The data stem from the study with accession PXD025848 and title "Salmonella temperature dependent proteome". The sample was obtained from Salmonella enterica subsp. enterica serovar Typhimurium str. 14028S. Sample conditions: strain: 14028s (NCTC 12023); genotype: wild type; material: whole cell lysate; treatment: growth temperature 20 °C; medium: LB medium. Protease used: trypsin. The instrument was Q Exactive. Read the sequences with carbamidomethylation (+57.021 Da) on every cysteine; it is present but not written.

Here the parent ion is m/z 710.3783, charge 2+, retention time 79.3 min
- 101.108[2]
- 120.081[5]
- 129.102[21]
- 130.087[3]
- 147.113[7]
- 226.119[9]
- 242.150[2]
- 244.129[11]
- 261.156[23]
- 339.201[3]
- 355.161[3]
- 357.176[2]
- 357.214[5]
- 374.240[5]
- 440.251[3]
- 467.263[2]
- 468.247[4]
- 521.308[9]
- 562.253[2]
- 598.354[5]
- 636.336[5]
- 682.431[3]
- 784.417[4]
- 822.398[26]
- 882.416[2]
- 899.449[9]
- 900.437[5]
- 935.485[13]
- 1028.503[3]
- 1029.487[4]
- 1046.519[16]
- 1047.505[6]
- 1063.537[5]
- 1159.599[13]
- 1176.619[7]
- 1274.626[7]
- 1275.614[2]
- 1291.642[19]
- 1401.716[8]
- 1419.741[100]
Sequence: KDIQLGEDFINK (confident, 99%)
Mods: none; Elemental formula: C63H102N16O21; Explained intensity: 92%; Cleavages seen: 10 of 11; Order taken from the database: G6-E7
Peak assignments: 101.108: a1+, 120.081: F immonium, 129.102: y1-H2O+, 130.087: y1-NH3+, 147.113: y1+, 226.119: b2-H2O+, 242.150: internal IQ, 244.129: b2+, 261.156: y2+, 339.201: b3-H2O+, 357.176: internal DIQ, 357.214: b3+, 374.240: y3+, 467.263: b4-H2O+, 468.247: y8++, 521.308: y4+, 598.354: b5+, 636.336: y5+, 784.417: b7+, 822.398: y7+, 882.416: b8-NH3+, 899.449: b8+, 935.485: y8+, 1028.503: b9-H2O+, 1029.487: b9-NH3+, 1046.519: b9+, 1063.537: y9+, 1159.599: b10+, 1176.619: y10+, 1274.626: y11-NH3+, 1291.642: y11+, 1419.741: prec+